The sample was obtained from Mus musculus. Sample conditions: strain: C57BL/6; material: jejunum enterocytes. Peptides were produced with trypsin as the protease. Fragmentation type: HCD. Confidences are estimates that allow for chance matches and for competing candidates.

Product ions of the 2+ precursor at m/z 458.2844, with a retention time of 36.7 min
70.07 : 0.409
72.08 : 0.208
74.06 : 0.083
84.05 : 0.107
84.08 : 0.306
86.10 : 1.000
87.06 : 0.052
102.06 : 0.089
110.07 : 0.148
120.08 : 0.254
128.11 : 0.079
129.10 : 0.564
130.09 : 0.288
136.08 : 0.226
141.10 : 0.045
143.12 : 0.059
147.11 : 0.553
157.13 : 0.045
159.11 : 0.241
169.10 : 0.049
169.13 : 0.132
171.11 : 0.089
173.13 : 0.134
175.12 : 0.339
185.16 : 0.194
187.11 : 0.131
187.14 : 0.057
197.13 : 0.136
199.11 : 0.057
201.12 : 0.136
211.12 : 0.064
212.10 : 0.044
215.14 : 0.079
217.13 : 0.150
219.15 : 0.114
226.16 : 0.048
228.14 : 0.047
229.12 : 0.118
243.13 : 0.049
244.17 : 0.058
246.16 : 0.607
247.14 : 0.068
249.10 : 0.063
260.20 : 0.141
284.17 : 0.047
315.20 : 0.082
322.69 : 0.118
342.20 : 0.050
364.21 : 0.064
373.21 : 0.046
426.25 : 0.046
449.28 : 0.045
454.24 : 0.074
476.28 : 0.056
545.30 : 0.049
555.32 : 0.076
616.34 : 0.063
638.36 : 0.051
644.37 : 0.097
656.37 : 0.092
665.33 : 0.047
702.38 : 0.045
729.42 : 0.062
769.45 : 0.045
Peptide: GRDLLTLK, probability 40% / TPRSLTLK, probability 20% / none of these, probability 40%
The evidence is split between these peptides.
Identified fragments (first sequence): 86.10 -> imm(L/I), 129.10 -> y1-H2O, 147.11 -> y1, 84.08 -> imm(K-NH3), 130.09 -> y1-NH3, 260.20 -> y2, 656.37 -> b6, 74.06 -> imm(T), 555.32 -> b5, 638.36 -> b6-H2O, 342.20 -> int. DLL, 449.28 -> p-H2O 2+, 769.45 -> b7